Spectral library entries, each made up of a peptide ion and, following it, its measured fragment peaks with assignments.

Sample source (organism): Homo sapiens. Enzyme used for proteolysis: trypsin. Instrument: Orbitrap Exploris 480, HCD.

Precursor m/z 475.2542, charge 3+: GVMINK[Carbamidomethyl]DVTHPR
120.081, 11
127.087, 5
129.102, 100 a2+
129.114, 8 immonium R
130.087, 14
136.076, 18
140.071, 6
141.065, 5
143.119, 7
147.113, 19
151.825, 5
152.057, 8
157.097, 10 b2+
159.077, 24
169.097, 8
172.116, 5
173.129, 6
175.119, 23 y1+
183.320, 5
186.123, 7
187.072, 8
187.144, 7
203.102, 7
205.119, 7 y3++
212.102, 7
215.140, 7
217.138, 15
226.121, 11
228.134, 6
228.498, 45
228.531, 38
230.077, 7
260.195, 6
272.172, 21 y2+
285.134, 6
288.204, 13
294.156, 12
307.685, 8
341.147, 8
413.548, 19
455.251, 14 y7++
458.231, 5
510.277, 11 y4+
512.270, 22 y8++
536.751, 9
537.783, 6
546.289, 6
568.812, 18 y9++
579.768, 6
609.345, 6 y5+
614.362, 15
617.331, 8
619.306, 5
619.828, 10
634.337, 18 y10++
654.433, 17
665.351, 8
709.448, 6
724.380, 18 y6+
881.565, 6
909.492, 7 y7+
1023.547, 8 y8+
1229.146, 5
Confidence in the match: good, 90%